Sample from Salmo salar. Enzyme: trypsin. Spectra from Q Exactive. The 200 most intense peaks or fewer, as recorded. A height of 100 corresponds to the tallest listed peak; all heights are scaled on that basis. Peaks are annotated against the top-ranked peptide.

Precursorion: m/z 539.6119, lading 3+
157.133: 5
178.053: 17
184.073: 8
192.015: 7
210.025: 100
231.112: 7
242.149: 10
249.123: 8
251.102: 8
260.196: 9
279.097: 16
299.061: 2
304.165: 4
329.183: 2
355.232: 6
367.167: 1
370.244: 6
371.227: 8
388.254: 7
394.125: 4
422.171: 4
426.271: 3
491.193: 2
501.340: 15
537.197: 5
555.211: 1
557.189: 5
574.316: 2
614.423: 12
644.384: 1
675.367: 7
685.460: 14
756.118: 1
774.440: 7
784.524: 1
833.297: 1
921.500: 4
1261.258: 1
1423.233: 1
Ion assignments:
a2: 249.123
y2: 260.196
internal-LIQ: 355.232
y3-H2O: 370.244
y3-NH3: 371.227
y3: 388.254
internal-DYD: 394.125
b3-H2O: 422.171
internal-ALIQ: 426.271
y4: 501.340
b4-H2O: 537.197
b4: 555.211
internal-YDYD: 557.189
y5: 614.423
y6: 685.460
y7: 784.524
b6: 833.297
Best candidate: EFYDYDVALIQLK (very strong)
Modified residues: none; Elemental formula: C77H113N15O23; Monoisotopic mass: 1615.8134 Da; Explained intensity: 34%; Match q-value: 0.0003; Precursor neutral mass: 1615.814 Da; Stretches of unproven order: E1-D4, Y5-D6, L12-K13